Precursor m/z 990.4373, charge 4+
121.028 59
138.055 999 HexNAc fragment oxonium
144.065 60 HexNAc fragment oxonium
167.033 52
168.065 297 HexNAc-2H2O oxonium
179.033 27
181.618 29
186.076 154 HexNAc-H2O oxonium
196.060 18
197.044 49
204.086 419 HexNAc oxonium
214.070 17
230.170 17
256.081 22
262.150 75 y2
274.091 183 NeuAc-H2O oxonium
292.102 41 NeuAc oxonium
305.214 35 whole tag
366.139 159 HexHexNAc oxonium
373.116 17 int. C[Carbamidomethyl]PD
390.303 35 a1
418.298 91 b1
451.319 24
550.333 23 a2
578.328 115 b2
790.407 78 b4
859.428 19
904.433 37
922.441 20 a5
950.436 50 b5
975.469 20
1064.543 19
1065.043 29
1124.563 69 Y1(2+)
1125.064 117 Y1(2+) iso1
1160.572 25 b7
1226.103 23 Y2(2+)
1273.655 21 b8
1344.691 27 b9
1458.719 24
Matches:
  [TMTpro]-LC[Carbamidomethyl]PDC[Carbamidomethyl]PLLAPLN[Glycan:HexNAc4Hex5NeuAc1]DSR	high, 90%
Modifications: a TMTpro tag on the N-terminus, carbamidomethylation on C2, carbamidomethylation on C5 and an N-glycan of composition HexNAc4Hex5NeuAc1 on N12 | Theoretical neutral mass: 3957.7177 Da | Precursor error: +0.6 ppm | Share of listed intensity explained: 87% | Cleavages seen: 8 of 14 | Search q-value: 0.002 | From protein: Alpha-2-HS-glycoprotein (AHSG, P12763) | Position in protein: 145-159 | Observed mass: 3957.720 Da | Residues the ladder does not order: P3-D4, P6-L7, P10-D13, S14-R15

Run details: The specimen is from Homo sapiens. Recorded for this sample: strain: RPE1; material: cells; tmt mix: wild type and Cdh1 mutant, barasertib and untreated. Proteins were cut into peptides with trypsin. The fragmentation method was HCD, and the measurements were made on Orbitrap Eclipse.